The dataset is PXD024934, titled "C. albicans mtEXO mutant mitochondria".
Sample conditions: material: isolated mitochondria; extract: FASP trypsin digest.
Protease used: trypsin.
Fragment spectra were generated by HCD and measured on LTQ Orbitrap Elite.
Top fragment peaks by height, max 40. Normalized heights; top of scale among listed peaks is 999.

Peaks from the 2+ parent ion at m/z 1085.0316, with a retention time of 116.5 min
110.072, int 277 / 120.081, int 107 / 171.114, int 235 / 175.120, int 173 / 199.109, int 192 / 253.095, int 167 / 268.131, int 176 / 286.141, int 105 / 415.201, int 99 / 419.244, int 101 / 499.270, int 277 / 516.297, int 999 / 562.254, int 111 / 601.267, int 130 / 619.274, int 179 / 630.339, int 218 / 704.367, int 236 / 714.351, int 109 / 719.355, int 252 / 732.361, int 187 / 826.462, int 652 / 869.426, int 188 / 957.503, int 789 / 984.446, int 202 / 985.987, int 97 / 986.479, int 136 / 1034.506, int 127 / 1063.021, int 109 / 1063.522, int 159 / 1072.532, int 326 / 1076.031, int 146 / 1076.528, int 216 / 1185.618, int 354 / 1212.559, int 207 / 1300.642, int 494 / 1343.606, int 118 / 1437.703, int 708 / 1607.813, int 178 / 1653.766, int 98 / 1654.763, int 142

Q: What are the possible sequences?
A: TPSFEGIHDIDMPVNPPFR
Probability: 0.99

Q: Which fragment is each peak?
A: 110.07: Imm-H | 120.08: Imm-F | 171.11: a_2 | 175.12: y_1 | 199.11: b_2 | 253.10: internal HD | 268.13: b_3-H2O | 286.14: b_3 | 415.20: b_4-H2O | 419.24: y_3 | 499.27: y_4-NH3 | 516.30: y_4 | 562.25: b_5 | 601.27: b_6-H2O | 619.27: b_6 | 630.34: y_5 | 704.37: a_7 | 714.35: b_7-H2O | 719.36: y_12 2+ | 732.36: b_7 | 826.46: y_7 | 869.43: b_8 | 957.50: y_8 | 984.45: b_9 | 985.99: y_17 2+ | 1034.51: y_18 2+ | 1072.53: y_9 | 1076.03: parent-H2O 2+ | 1076.53: parent-NH3 2+ | 1185.62: y_10 | 1212.56: b_11 | 1300.64: y_11 | 1343.61: b_12 | 1437.70: y_12 | 1607.81: y_14 | 1653.77: b_15 | 1654.76: b_15 iso1

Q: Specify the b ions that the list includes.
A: b2, b3, b5, b6, b7, b8, b9, b11, b12 and b15.

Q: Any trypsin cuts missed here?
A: The peptide contains none.

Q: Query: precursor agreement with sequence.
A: Computed m/z 1085.0253, giving +5.8 ppm error.

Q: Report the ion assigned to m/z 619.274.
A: m/z 619.274 represents b_6, namely the first 6 residues (TPSFEG), charge 1+.